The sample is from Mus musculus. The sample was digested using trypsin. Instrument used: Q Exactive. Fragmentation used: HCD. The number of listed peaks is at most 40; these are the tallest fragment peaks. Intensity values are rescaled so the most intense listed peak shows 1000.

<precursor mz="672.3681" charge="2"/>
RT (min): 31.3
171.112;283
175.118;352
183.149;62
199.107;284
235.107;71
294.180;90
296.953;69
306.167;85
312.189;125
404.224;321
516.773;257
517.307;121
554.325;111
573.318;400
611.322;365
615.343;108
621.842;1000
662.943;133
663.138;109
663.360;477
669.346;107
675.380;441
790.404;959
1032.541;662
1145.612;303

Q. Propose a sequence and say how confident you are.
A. TPLK[GG]DSAITQR
Assignment confidence: 99%

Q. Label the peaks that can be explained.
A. a2 (171.112) | y1 (175.118) | b2 (199.107) | b3-18 (294.180) | b3 (312.189) | y3 (404.224) | y8^2 (516.773) | y4 (517.307) | b4 (554.325) | y9^2 (573.318) | y10^2 (621.842) | prec-18^2 (663.360) | b5 (669.346) | y6 (675.380) | y7 (790.404) | y8 (1032.541) | y9 (1145.612)

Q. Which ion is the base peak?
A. The peak at m/z 621.842 is assigned to y10^2, which represents the last 10 residues (PLKDSAITQR), charge 2+.

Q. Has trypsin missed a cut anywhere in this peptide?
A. There are none.

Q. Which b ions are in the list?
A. b2, b3, b4 and b5.

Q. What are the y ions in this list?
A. y1, y3, y4, y6, y7, y8, y9 and y10.